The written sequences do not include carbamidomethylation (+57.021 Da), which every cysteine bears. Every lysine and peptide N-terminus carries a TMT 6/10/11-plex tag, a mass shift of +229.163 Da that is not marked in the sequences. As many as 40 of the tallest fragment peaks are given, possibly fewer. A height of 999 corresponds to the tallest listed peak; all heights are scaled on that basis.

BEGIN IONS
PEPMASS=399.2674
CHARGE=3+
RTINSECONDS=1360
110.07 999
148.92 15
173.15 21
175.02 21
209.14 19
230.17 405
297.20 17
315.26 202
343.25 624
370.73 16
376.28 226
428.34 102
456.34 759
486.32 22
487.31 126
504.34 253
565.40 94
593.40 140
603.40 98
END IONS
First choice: LLHGGLK - unlikely; or LIHAGVK - unlikely; or ILHLGGK - unlikely
The fragments do not clearly separate these candidates.
Fragment annotation under the best match:
imm(H)	110.07
b2	456.34
b1	343.25
tag ion	230.17
y1	376.28
a1	315.26
b3	593.40
a2	428.34
y4	603.40
a3	565.40
b3++	297.20
y5++	370.73

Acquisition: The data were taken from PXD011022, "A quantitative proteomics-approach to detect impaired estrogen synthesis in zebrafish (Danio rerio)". The analysed material came from Danio rerio. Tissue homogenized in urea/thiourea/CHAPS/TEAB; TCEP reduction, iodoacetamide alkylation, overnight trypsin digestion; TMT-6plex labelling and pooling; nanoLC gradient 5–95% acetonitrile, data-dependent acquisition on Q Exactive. Experimental condition: material: liver; time: 21 days exposure. Digestion: trypsin. The experiment used Q Exactive as its mass spectrometer.